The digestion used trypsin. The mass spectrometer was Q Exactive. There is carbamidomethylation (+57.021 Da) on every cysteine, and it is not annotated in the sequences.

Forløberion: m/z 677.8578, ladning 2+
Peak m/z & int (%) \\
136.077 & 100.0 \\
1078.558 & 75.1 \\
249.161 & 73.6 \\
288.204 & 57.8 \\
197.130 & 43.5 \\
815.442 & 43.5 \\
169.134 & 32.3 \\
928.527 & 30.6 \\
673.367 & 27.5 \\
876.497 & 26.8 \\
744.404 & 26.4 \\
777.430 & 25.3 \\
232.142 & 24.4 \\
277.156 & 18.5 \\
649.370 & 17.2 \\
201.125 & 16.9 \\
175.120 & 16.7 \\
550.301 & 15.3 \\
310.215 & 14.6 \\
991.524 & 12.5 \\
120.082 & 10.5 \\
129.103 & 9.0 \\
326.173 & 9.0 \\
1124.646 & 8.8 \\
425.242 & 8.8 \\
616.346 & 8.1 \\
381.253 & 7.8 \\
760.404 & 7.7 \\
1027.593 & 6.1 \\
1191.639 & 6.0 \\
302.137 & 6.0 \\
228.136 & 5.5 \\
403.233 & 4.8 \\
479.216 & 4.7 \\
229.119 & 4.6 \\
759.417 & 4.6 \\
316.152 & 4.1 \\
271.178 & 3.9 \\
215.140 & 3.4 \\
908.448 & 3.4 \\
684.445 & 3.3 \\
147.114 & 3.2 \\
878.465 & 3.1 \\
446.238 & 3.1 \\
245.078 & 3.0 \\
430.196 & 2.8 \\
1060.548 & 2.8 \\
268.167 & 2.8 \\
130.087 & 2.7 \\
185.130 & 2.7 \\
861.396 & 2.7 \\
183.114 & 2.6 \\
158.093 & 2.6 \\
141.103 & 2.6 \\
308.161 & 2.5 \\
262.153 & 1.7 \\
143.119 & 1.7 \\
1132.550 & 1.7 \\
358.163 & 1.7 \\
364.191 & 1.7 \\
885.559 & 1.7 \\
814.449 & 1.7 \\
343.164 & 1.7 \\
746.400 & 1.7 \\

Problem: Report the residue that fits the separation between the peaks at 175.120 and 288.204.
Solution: Observed difference: 113.084. Matching residue: leucine or isoleucine (L/I). Residue mass: 113.084.

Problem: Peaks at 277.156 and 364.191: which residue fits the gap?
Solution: The residue mass of serine (S) is 87.032, which matches the gap of 87.035.

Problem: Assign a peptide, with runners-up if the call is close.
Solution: YLSDVQVFDLR (confidence 99%)

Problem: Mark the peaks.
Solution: imm. F (120.082) | imm. Y (136.077) | y1-NH3 (158.093) | y1 (175.120) | int LS-H2O (183.114) | int LS (201.125) | int VQ (228.136) | int DL (229.119) | a2 (249.161) | y2-NH3 (271.178) | b2 (277.156) | y2 (288.204) | int SDV (302.137) | int LSD (316.152) | int DVQ (343.164) | b3 (364.191) | y3 (403.233) | int SDVQ (430.196) | b4 (479.216) | y4 (550.301) | y5 (649.370) | y6-H2O (759.417) | y6-NH3 (760.404) | y6 (777.430) | y7 (876.497) | y8 (991.524) | y9-H2O (1060.548) | y9 (1078.558) | y10 (1191.639)

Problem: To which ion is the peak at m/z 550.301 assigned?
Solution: The peak at m/z 550.301 is assigned to y4, which represents the last 4 residues (FDLR), charge 1+.